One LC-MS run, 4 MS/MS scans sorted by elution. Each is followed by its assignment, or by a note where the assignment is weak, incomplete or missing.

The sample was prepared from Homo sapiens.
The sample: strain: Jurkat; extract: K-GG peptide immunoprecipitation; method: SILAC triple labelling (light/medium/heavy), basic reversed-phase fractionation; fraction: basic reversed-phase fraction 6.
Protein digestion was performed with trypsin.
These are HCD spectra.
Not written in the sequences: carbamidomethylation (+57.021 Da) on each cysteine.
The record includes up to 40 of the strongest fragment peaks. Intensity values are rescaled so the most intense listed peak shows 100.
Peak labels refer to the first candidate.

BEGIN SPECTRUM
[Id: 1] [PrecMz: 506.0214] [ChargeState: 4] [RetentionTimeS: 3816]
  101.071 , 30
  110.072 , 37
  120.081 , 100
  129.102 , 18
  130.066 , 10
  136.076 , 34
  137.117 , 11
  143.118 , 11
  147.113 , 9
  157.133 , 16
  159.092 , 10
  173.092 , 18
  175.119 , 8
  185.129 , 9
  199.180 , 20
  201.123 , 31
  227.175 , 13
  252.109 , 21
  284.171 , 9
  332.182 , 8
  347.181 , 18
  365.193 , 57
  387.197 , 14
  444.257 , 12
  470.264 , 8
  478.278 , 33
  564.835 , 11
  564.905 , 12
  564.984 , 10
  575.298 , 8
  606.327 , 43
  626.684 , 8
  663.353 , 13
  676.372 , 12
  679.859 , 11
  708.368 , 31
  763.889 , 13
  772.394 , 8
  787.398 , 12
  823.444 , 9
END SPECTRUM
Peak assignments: 101.07 is Imm-Q, 110.07 is Imm-H, 120.08 is Imm-F, 129.10 is y1-H2O, 136.08 is Imm-Y, 147.11 is y1, 199.18 is LL-CO internal, 227.18 is LL internal, 252.11 is b2, 284.17 is y2, 332.18 is b6++, 347.18 is b3-H2O, 365.19 is b3, 478.28 is b4, 663.35 is b6, 679.86 is y10++, 708.37 is y11++, 763.89 is y12-NH3++, 772.39 is y12++
Candidates:
1. HNLLQGFYQFVRPHHK, probability 0.90
Explained intensity: 63%

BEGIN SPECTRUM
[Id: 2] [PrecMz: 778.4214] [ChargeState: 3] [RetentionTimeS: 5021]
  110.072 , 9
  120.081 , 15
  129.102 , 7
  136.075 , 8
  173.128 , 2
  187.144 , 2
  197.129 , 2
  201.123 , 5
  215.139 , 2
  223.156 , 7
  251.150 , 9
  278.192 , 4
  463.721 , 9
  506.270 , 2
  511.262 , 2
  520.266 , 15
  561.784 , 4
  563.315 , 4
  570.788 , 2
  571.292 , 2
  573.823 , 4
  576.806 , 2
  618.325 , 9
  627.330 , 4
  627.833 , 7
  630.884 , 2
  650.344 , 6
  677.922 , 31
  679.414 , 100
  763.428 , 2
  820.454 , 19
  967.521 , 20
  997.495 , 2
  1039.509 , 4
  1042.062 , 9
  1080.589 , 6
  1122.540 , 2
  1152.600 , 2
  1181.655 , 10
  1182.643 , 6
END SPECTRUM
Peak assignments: 110.07 is Imm-H, 120.08 is Imm-F, 129.10 is y1-H2O, 173.13 is LS-CO internal, 187.14 is IT-CO internal, 197.13 is IT-H2O internal, 201.12 is LS internal, 215.14 is IT internal, 223.16 is a2, 251.15 is b2, 463.72 is b8++, 511.26 is b9-H2O++, 520.27 is b9++, 563.32 is y5, 576.81 is b10++, 618.33 is b11-H2O++, 627.33 is b11++, 650.34 is y6, 763.43 is y7, 820.45 is y8, 967.52 is y9, 1039.51 is b9, 1042.06 is y19++, 1080.59 is y10, 1152.60 is b10, 1181.66 is y11
Candidates:
1. HLKEAMTDIITLFGLSSNSKK, probability 0.99
Explained intensity: 51%

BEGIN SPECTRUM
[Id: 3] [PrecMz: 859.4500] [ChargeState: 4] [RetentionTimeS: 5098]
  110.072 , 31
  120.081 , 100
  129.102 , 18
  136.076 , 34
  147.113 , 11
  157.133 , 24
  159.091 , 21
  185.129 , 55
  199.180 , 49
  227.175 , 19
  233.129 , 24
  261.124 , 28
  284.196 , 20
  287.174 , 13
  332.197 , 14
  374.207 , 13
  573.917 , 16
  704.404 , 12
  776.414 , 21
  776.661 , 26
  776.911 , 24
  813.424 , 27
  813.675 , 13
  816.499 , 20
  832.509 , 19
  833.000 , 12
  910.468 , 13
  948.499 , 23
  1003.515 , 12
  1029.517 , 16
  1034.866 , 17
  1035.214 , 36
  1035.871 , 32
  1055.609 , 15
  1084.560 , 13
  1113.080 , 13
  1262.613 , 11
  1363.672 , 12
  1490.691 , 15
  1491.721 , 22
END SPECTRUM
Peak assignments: 110.07 is Imm-H, 120.08 is Imm-F, 129.10 is y1-H2O, 136.08 is Imm-Y, 147.11 is y1, 157.13 is a2, 159.09 is Imm-W, 185.13 is b2, 233.13 is PY-CO internal, 261.12 is PY internal, 332.20 is b3, 374.21 is PYL internal, 813.42 is y26++++, 813.68 is y26++++ isotope, 816.50 is y7, 948.50 is y23+++
Candidates:
1. IAFPYLYN(+0.98)NLPHHVHLTWYHTPNVVFIK, probability 0.30
2. IAFPYLYNN(+0.98)LPHHVHLTWYHTPNVVFIK, probability 0.25
3. none of these, probability 0.45

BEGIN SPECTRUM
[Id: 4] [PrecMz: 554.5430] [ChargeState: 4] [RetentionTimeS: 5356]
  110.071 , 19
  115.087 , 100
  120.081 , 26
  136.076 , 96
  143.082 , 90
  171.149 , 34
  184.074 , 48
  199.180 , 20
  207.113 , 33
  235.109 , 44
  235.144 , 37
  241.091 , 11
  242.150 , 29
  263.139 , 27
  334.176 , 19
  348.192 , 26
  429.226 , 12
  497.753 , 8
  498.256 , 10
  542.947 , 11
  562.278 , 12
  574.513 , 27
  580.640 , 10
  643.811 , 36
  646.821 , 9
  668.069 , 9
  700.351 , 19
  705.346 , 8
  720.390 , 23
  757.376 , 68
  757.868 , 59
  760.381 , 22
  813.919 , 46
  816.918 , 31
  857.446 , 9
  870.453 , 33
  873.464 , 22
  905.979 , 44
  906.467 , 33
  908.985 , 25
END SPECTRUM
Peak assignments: 110.07 is Imm-H, 115.09 is a1, 136.08 is Imm-Y, 143.08 is b1, 207.11 is YA-CO internal, 235.11 is YA internal, 235.14 is VY-CO internal, 242.15 is b2, 263.14 is VY internal, 334.18 is VYA internal, 348.19 is YAL internal, 429.23 is y7++, 497.75 is y8++, 498.26 is y8++ isotope, 542.95 is y13+++, 562.28 is y9++, 580.64 is y14+++, 643.81 is y10++, 700.35 is y11++, 720.39 is y6, 757.38 is y12++, 813.92 is y13++, 816.92 is b13++, 857.45 is y7, 870.45 is y14++, 905.98 is y15++
Candidates:
1. (+43.01)-VVYALLNLYEHHHSAHLR, probability 0.99
Explained intensity: 72%